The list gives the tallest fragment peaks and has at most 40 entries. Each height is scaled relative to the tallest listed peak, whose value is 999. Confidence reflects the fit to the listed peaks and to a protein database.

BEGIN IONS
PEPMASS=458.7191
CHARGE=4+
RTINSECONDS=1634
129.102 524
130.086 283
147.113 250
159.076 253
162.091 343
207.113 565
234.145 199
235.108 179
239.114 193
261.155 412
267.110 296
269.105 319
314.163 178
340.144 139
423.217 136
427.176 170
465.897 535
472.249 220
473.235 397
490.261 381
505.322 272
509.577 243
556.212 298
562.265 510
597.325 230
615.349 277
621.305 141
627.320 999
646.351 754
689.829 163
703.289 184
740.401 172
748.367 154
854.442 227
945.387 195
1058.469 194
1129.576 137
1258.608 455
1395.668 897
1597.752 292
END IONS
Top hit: FSAMHEFQNLHQQSK (confident, 99%)
Modified residues: none
Formula: C80H118N24O24S
Calculated mass: 1830.8472 Da
Precursor error: +0.1 ppm
Share of listed intensity explained: 74%
Backbone bonds with an ion: 12 of 14
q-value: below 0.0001
Taxon: Sordaria macrospora
Marked peaks: 129.102 [y1-H2O], 130.086 [y1-NH3], 147.113 [y1], 159.076 [internal-SA], 207.113 [a2], 234.145 [y2], 235.108 [b2], 239.114 [internal-HE-CO], 267.110 [internal-HE], 269.105 [internal-MH], 314.163 [y5++], 340.144 [internal-AMH], 427.176 [internal-SAMH], 465.897 [y11+++], 472.249 [y4-H2O], 473.235 [y4-NH3], 490.261 [y4], 509.577 [y12+++], 562.265 [y14+++], 621.305 [y10-NH3++], 627.320 [y5], 689.829 [y11-NH3++], 703.289 [b6], 740.401 [y6], 854.442 [y7], 1129.576 [y9], 1258.608 [y10], 1395.668 [y11], 1597.752 [y13]

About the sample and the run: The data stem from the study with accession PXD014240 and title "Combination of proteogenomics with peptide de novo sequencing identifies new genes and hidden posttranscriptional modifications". Organism: Sordaria macrospora. Experimental condition: strain: R19027 (wild type); genotype: wild type; genome: PRJNA391581; material: mycelium; time: 7 days; medium: BMM liquid medium; method: trypsin digestion, pH 8. Digestion enzyme: trypsin.